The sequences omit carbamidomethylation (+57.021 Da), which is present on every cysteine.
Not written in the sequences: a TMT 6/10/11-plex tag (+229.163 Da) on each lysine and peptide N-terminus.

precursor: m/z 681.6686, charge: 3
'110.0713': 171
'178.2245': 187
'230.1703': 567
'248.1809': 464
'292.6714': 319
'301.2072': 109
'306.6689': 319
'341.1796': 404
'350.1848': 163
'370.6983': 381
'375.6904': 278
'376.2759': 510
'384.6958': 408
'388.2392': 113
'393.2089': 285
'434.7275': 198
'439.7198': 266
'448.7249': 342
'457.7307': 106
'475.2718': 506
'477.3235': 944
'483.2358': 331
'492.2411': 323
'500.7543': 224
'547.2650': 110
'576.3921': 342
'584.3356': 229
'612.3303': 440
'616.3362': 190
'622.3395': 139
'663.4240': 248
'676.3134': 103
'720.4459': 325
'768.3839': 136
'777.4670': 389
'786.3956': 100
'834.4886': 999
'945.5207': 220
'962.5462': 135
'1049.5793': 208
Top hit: ASSHS[Phospho]SQSQGGGSVTK
Chance of being right: 50%
Alternatives: ASSHSS[Phospho]QSQGGGSVTK (confidence 40%); ASSHSSQS[Phospho]QGGGSVTK (confidence 5%)
Positional isomers that this scan does not fully resolve.
Protein's organism: Mus musculus
Ions assigned for the leading candidate:
'110.0713': 171 <imm. H>
'178.2245': 187 <?>
'230.1703': 567 <intact tag>
'248.1809': 464 <?>
'292.6714': 319 <?>
'301.2072': 109 <b1>
'306.6689': 319 <b4++>
'341.1796': 404 <b5-H3PO4++>
'350.1848': 163 <?>
'370.6983': 381 <?>
'375.6904': 278 <?>
'376.2759': 510 <y1>
'384.6958': 408 <b6-H3PO4++>
'388.2392': 113 <b2>
'393.2089': 285 <?>
'434.7275': 198 <?>
'439.7198': 266 <?>
'448.7249': 342 <b7-H3PO4++>
'457.7307': 106 <?>
'475.2718': 506 <b3>
'477.3235': 944 <y2>
'483.2358': 331 <?>
'492.2411': 323 <b8-H3PO4++>
'500.7543': 224 <?>
'547.2650': 110 <?>
'576.3921': 342 <y3>
'584.3356': 229 <a4>
'612.3303': 440 <b4>
'616.3362': 190 <?>
'622.3395': 139 <?>
'663.4240': 248 <y4>
'676.3134': 103 <?>
'720.4459': 325 <y5>
'768.3839': 136 <b6-H3PO4>
'777.4670': 389 <y6>
'786.3956': 100 <?>
'834.4886': 999 <y7>
'945.5207': 220 <y8-NH3>
'962.5462': 135 <y8>
'1049.5793': 208 <y9>

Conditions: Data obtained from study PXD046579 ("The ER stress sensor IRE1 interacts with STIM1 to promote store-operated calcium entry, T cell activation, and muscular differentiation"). Origin (species): Mus musculus. Protease: trypsin. Fragment spectra were generated by HCD and measured on Orbitrap Fusion Lumos.